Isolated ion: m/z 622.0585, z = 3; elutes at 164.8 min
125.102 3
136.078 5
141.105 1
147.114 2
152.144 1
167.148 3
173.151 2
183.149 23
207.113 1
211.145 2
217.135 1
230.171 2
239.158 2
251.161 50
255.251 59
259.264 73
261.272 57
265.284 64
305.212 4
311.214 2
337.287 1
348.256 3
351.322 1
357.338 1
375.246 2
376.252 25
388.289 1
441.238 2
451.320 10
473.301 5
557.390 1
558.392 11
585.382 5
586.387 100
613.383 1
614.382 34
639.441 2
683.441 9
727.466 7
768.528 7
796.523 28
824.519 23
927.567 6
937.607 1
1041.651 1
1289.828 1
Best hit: [+304.2071]-APLPIMLPIYK[+304.2071]
Conf.: almost certain, 99%
PTMs: a TMTpro tag on the N-terminus and a TMTpro tag on K11
Share of listed intensity explained: 47%
Backbone bonds with an ion: 10 of 10
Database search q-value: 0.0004
Protein: Glycerol-3-phosphate dehydrogenase (Gpd2, G3HT22)
Location: 156-166
Taxon: Cricetulus griseus
Observed mass: 1863.154 Da
Ion assignments: y1 451.320; y2 614.382; y3 727.466; y4 824.519; y5 937.607; b1 376.252; b2 473.301; b3 586.387; b4 683.441; b5 796.523; b6 927.567; a1 348.256; a3 558.392; a5 768.528; internal-PL-28 183.149; internal-PL 211.145; imm(Y) 136.078; whole tag 305.212

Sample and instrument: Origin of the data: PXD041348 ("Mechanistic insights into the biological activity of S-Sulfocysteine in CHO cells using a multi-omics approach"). The origin of the sample is Cricetulus griseus. Proteins were subjected to digestion with trypsin. Note that the instrument was timsTOF Pro.